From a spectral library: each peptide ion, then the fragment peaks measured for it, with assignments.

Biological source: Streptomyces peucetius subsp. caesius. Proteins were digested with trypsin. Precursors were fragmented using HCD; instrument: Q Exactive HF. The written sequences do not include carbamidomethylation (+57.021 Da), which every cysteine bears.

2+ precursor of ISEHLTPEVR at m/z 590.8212
83.061 99
84.045 113 immonium E-H2O
84.081 169
86.097 368 immonium L/I
100.076 156
102.056 103 immonium E
110.072 999 immonium H
112.087 67 immonium R-NH3
120.081 450
127.087 82
129.103 253
136.076 82
145.097 153
147.113 109
155.082 73
158.093 96 y1-NH3
173.092 93
173.129 101 a2
175.072 70
175.119 592 y1
178.134 76
201.124 84 b2
221.104 94
223.156 130 int. HL-CO
224.589 102
242.077 71
249.098 146 int. EH-H2O
251.150 182 int. HL
255.145 132
267.109 202 int. EH
272.172 78
274.188 746 y2
280.652 77
293.669 136
303.178 361
336.131 66 int. SEH-H2O
343.236 71
354.141 152 int. SEH
362.186 103
380.194 75 int. EHL
417.237 98 y7-H2O++
426.240 428 y7++
439.230 191 a4
443.247 155
467.227 240 b4
500.284 443 y4
511.194 66
525.273 72 y9-H2O++
534.279 219 y9++
557.302 113
562.306 69 b5-H2O
580.313 117 b5
581.815 67 parent-H2O++
586.329 159
587.340 71
601.330 727 y5
604.289 75
645.824 80
681.359 87 b6
714.417 777 y6
747.411 85
851.472 215 y7
948.385 194
980.509 76 y8
Confidence in the match: very strong

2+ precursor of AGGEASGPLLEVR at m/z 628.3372
101.071 98 a2
102.055 92 immonium E
103.055 58
110.071 63
115.050 121 int. GG
127.087 69
129.066 128 b2
129.102 58
130.050 66
141.065 85
148.110 49
151.663 53
167.089 56
175.119 286 y1
186.088 180 b3
187.071 294 int. GE
201.087 150 int. EA
216.098 58 int. ASG
240.170 63
244.093 248 int. GGE
252.098 91
258.108 156 int. GEA
269.124 80
270.108 95
274.187 289 y2
287.135 130 a4
297.121 74 b4-H2O
301.501 138
301.534 58
315.129 219 b4
403.230 211 y3
465.444 57
499.295 65
516.317 159 y4
726.451 442 y6
783.476 736 y7
784.469 172
870.506 999 y8
941.541 588 y9
Confidence in the match: very strong

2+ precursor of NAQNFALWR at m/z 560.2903
84.045 342 immonium Q-NH3
84.081 120
86.097 999 immonium L/I
87.056 122 a1
88.040 397
89.071 79
101.071 490 immonium Q
110.072 70
113.072 137
115.050 64
120.081 274 immonium F
123.118 123
129.103 316
136.076 858
141.066 313
143.117 61
147.113 81
157.134 52
158.093 766 a2
159.093 151 immonium W
169.061 64 b2-NH3
173.129 115
175.120 540 y1
183.077 59
186.087 336 b2
200.103 102 int. AQ
201.124 105
207.113 930
216.123 780
218.149 58
229.118 63
235.108 447
244.166 140
262.120 64 int. NF
279.109 72
280.093 116
296.137 59 b3-H2O
297.119 115 b3-NH3
300.157 66
301.501 96
306.144 111
314.147 162 b3
324.133 84
344.172 130 y2-NH3
350.136 90
361.199 330 y2
373.151 91
421.171 167
444.185 57
458.744 138
474.283 400 y3
499.747 58
545.319 531 y4
585.372 818
692.390 417 y5
698.454 319
702.382 56
789.407 101 y6-NH3
806.429 680 y6
813.483 158
884.523 289
917.469 136 y7-NH3
934.489 363 y7
1015.509 148
Confidence in the match: very strong

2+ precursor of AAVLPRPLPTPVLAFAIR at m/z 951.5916
136.077 215
147.113 91
157.134 101 int. LA-CO
158.093 97 y1-NH3
159.092 92
169.098 144
171.113 159 int. AV
175.119 999 y1
177.104 147
183.150 322 int. LP-CO
185.129 137 int. LA
185.165 94
187.072 92
187.109 119
197.128 400 int. PV
199.109 142 int. PT
211.145 237 int. LP
215.140 149
217.119 219
226.118 164
237.135 201
237.886 108
238.010 118
238.036 123
242.150 890 b3
251.154 95
254.161 166 int. PR
271.176 158 y2-NH3
272.174 142
294.182 135
297.159 125
300.167 121
301.495 181
301.534 182
310.214 152 int. VLP
327.240 132
472.227 91
606.884 120 b12++
608.391 228 b6
698.941 206 b14++
765.966 112 y14-NH3++
774.477 153 y14++
815.426 110
886.558 109 y8
929.575 398
942.590 134 parent-H2O++
943.595 146
948.486 152
1016.630 167 b10
1084.671 391 y10
1212.759 133 b12
1213.735 133
1249.696 107
1268.616 148
1275.583 141
1294.781 859 y12
1308.607 110
1344.704 94
1346.739 272
1530.932 611 y14-NH3
1615.000 120 b16
1615.994 139 b16 isotope
1700.063 208 a17
1728.051 250 b17
Confidence in the match: very strong